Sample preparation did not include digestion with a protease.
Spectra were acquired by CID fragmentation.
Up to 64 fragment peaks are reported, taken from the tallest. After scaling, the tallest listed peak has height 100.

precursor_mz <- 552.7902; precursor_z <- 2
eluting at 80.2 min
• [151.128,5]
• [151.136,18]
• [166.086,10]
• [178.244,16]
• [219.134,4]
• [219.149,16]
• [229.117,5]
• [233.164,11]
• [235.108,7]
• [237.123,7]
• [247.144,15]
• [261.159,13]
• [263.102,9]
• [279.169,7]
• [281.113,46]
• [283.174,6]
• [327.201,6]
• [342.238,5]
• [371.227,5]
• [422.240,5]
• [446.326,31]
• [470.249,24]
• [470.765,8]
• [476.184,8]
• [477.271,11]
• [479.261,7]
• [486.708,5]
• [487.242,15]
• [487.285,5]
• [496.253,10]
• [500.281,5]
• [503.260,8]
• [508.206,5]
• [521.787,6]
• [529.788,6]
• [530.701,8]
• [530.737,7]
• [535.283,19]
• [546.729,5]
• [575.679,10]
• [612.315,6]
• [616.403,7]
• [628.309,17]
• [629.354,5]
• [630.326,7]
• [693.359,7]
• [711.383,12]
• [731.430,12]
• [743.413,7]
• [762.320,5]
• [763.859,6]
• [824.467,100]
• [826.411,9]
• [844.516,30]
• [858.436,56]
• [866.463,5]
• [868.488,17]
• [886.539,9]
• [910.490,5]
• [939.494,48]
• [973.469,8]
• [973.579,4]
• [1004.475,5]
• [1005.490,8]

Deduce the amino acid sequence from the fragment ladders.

The neutral mass of the precursor (m/z 552.7902, 2+) is 1103.566 Da.

y fragments, read from the C-terminus, starting with one water and one proton (19.018):
y1 166.086: +147.068 = F
y2 281.113: +115.027 = D
y(n) 630.326: +349.213 = an unresolved gap
y(n) 743.413: +113.087 = L/I
y(n) 858.436: +115.023 = D
MH+ minus the last y ion: 246.14 = maybe F + V; order not shown

Beginning at a proton (1.007), read the b ions from the N-terminus:
b2 247.144: +246.137 = maybe F + V; order not shown
b(n) 612.315: +365.171 = an unresolved gap
b(n) 711.383: +99.068 = V
b(n) 824.467: +113.084 = L/I
b(n) 939.494: +115.027 = D
Final b -> MH+ less water: 147.07 = F

Given the precursor mass, the b ion at 612.315 and the y ion at 630.326 break bonds that are 137.06 apart: H

Combined: [246.137 Da]DLHVLDF. These steps give only the mass of each gap. Any L could be I.

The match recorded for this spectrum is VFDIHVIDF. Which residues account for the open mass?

VF accounts for the 246.137 gap (calc. 246.137).
Its calculated mass is 1103.565 Da, and the precursor gives 1103.566.

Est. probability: 99%
Peak annotations:
166.086,y1 +F
281.113,y2 +D
630.326,y5 +HVI
743.413,y6 +I
858.436,y7 +D
503.260,y8++ +F
247.144,b2 +VF
612.315,b5 +DIH
711.383,b6 +V
824.467,b7 +I
939.494,b8 +D
470.249,b8++
263.102,y2-H2O
219.149,a2
229.117,internal DI
Likely co-fragmented peptide: FLLDGKVLSL/2 at m/z 552.84, with y2 219.134, b2 261.159, y6 616.403, y7 731.430, y8 844.516, b8 886.539